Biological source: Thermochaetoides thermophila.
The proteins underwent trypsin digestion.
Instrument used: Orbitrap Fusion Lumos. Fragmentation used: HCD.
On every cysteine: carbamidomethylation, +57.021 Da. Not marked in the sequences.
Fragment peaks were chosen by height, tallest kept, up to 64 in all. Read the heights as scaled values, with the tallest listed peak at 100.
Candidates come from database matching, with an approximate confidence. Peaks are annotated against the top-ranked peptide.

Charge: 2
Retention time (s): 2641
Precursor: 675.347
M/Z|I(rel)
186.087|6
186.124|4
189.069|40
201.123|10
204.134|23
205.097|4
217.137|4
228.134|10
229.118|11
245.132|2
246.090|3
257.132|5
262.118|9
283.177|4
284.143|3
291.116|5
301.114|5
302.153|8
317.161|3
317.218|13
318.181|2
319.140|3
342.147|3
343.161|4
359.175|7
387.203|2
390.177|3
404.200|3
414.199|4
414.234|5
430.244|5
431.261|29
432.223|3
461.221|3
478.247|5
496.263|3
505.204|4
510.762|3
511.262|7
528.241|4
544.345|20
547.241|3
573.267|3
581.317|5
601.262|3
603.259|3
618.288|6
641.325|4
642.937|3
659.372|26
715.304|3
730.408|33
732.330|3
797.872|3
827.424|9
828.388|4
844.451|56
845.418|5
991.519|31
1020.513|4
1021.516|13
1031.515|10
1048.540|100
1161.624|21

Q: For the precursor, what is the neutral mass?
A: 1348.679 Da, the result of (m/z minus 1.00728) times 2.

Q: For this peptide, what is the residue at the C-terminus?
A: K, that is, lysine.

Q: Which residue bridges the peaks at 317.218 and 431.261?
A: Gap: 114.043 | Match: asparagine (N) | Residue mass: 114.043

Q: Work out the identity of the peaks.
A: 204.134 = y2 +GK, 317.218 = y3 +L, 431.261 = y4 +N, 544.345 = y5 +I, 659.372 = y6 +D, 730.408 = y7 +A, 844.451 = y8 +N, 991.519 = y9 +F, 496.263 = y9^2, 1048.540 = y10 +G, 1161.624 = y11 +L, 581.317 = y11^2, 189.069 = b2 +GM, 302.153 = b3 +L, 359.175 = b4 +G, 186.124 = y2-18, 414.234 = y4-17, 827.424 = y8-17, 1031.515 = y10-17, 284.143 = b3-18, 603.259 = b6-17, 186.087 = internal NA, 201.123 = internal DI-28, 205.097 = internal GF, 217.137 = internal ML-28, 228.134 = internal IN, 229.118 = internal DI, 245.132 = internal ML, 262.118 = internal FN, 301.114 = internal NAD, 318.181 = internal LGF, 319.140 = internal GFN, 343.161 = internal DIN, 390.177 = internal GFNA, 414.199 = internal NADI, 432.223 = internal LGFN

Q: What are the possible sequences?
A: GMLGFNADINLGK, 99%

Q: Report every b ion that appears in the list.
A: b2, b3 and b4.

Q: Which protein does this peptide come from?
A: AAA+ ATPase domain-containing protein (CTHT_0001250, G0RZ07, Chaetomium thermophilum), residues 629 to 641.

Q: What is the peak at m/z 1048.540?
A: What appears at m/z 1048.540 is y10, namely the last 10 residues (GFNADINLGK), charge 1+.

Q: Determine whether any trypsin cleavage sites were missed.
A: No.